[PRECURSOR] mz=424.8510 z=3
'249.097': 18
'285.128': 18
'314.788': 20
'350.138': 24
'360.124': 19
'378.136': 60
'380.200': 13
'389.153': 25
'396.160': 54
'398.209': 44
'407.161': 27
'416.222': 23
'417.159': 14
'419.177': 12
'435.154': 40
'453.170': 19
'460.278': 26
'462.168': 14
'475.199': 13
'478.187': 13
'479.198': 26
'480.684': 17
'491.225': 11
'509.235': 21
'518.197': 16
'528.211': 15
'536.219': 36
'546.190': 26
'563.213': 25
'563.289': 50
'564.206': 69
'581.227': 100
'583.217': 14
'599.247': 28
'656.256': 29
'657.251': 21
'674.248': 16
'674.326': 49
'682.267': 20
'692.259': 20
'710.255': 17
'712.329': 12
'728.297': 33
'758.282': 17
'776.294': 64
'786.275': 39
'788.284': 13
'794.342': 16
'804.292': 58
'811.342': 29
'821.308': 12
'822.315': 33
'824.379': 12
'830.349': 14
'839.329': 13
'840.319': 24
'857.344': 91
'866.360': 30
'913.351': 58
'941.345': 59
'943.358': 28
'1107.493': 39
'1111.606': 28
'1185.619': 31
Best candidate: EEHGEQFHLF [0.90]
PTMs: none
Molecular formula: C58H77N15O18
Theoretical neutral mass: 1271.5571 Da
Share of listed intensity explained: 32%
Bonds covered: 5 of 9
Protein match: E3 ubiquitin-protein ligase TRIM38 (TRIM38, O00635)
Neutral mass: 1271.531 Da
Order taken from the database: E1-H3, E5-Q6, H8-L9
Fragment ions: {"857.344": "b7", "564.206": "b5-18", "378.136": "b3-18", "396.160": "b3", "563.289": "y4", "674.326": "y5-17", "435.154": "b4-18", "1107.493": "b9", "840.319": "b7-17", "416.222": "y3", "692.259": "b6-18", "682.267": "a6", "453.170": "b4", "710.255": "b6", "839.329": "b7-18", "419.177": "precursor-17^3"}

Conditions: Origin (species): Homo sapiens. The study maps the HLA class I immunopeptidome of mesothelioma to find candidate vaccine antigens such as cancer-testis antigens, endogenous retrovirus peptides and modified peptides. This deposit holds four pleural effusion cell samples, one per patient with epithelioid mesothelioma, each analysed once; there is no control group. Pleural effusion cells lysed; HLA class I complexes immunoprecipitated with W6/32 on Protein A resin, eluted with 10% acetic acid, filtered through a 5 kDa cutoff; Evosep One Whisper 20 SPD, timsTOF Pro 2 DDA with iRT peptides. Proteolytic digestion was not part of the sample preparation. The mass spectrometer used for acquisition was Bruker Daltonics timsTOF series.